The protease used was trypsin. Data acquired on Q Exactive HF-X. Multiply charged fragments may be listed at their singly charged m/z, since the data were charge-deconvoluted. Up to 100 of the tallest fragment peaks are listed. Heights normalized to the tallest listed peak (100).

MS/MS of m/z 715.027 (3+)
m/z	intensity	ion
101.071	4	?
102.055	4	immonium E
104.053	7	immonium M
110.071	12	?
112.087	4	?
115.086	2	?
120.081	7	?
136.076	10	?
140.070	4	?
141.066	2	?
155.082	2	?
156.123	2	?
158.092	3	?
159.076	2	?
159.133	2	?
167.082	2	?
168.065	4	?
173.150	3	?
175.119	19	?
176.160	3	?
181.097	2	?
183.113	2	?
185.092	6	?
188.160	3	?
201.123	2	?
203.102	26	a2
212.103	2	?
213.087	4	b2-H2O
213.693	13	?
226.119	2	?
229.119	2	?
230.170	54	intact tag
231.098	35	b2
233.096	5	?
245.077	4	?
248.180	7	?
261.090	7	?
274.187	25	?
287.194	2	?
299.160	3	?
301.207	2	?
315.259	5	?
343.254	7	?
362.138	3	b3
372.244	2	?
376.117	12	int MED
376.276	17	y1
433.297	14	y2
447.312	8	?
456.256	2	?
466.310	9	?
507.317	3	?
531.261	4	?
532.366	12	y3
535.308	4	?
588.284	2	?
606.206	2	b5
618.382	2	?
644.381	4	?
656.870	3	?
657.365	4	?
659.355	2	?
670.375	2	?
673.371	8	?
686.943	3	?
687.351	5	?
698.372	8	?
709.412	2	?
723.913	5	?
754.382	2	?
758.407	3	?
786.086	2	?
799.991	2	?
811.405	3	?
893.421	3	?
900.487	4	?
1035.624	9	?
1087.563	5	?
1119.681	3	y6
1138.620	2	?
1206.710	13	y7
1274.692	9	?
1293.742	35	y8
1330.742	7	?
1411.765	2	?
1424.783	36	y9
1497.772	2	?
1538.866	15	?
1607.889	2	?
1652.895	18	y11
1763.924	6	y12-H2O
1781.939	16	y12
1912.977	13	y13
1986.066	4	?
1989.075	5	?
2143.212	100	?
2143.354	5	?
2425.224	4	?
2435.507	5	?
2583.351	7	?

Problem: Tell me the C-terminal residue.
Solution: Residue: lysine (K).

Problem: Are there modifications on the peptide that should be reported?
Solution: Yes. Modification entry: a TMT 6/10/11-plex tag on K10 and a TMT 6/10/11-plex tag on K15.

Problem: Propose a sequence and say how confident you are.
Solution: TEMEDLMSSK[TMT6plex]DDVGK[TMT6plex]
ID confidence: almost certain
Next best: nothing close

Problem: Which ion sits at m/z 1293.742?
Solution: At m/z 1293.742: y8, corresponding to the last 8 residues (SSKDDVGK), charge 1+.

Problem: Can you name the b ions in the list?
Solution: b2, b3 and b5.

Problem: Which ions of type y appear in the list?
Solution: y1, y2, y3, y6, y7, y8, y9, y11, y12 and y13.